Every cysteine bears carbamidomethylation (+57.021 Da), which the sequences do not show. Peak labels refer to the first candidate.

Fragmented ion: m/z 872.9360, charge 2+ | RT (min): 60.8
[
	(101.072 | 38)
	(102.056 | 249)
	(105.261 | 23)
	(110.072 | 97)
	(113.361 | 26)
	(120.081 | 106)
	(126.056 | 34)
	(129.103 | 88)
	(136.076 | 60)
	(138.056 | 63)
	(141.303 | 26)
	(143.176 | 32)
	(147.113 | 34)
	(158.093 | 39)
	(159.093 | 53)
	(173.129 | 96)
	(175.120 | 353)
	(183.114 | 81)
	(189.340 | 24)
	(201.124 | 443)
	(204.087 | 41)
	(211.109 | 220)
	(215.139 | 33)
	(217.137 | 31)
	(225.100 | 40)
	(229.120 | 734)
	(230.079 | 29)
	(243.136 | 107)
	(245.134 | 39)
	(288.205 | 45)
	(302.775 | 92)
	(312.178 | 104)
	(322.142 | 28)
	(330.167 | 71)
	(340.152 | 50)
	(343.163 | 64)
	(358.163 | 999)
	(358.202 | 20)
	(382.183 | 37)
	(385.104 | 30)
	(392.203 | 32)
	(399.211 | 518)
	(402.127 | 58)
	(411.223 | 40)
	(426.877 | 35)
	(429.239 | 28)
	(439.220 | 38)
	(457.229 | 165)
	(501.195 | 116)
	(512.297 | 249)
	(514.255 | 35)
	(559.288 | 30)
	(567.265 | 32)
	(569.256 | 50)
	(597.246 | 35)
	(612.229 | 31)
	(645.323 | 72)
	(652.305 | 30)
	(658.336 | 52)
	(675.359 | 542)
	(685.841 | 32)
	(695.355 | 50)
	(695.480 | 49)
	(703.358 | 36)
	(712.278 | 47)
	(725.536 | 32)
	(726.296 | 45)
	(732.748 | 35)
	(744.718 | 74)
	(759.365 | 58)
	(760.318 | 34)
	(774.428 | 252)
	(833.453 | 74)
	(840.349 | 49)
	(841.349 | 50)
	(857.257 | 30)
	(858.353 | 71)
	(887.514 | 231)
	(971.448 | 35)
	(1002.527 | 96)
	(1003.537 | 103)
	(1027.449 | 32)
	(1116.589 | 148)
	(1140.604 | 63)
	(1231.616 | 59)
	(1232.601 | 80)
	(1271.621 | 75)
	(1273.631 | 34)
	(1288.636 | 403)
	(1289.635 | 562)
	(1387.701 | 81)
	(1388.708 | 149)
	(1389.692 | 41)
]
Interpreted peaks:
175.120,y1
312.178,y2
399.211,y3
512.297,y4
675.359,y5
774.428,y6
887.514,y7
1116.589,y9
1231.616,y10
1288.636,y11
1387.701,y12
229.120,b2
358.163,b3
457.229,b4
514.255,b5
858.353,b8
971.448,b9
158.093,y1-NH3
382.183,y3-NH3
658.336,y5-NH3
1271.621,y11-NH3
685.841,y12-NH3²⁺
211.109,b2-H2O
340.152,b3-H2O
439.220,b4-H2O
726.296,b7-NH3
840.349,b8-H2O
201.124,a2
330.167,a3
429.239,a4
215.139,int. LE-CO
225.100,int. SH
230.079,int. DN
243.136,int. LE
343.163,int. NDL
402.127,int. GDND
102.056,immonium E
110.072,immonium H
136.076,immonium Y
841.349,b8-H2O iso1
1289.635,y11 iso1
Interpretation: (+27.99)-SLEVGDNDLVYISHR, probability 80%; another sequence or form, probability 20%
Precursor neutral mass: 1743.857 Da

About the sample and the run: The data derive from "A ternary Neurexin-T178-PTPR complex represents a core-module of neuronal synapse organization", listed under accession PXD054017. Species listed for the study: Mus musculus and Rattus norvegicus. Protease: trypsin. Fragment ions were generated by HCD.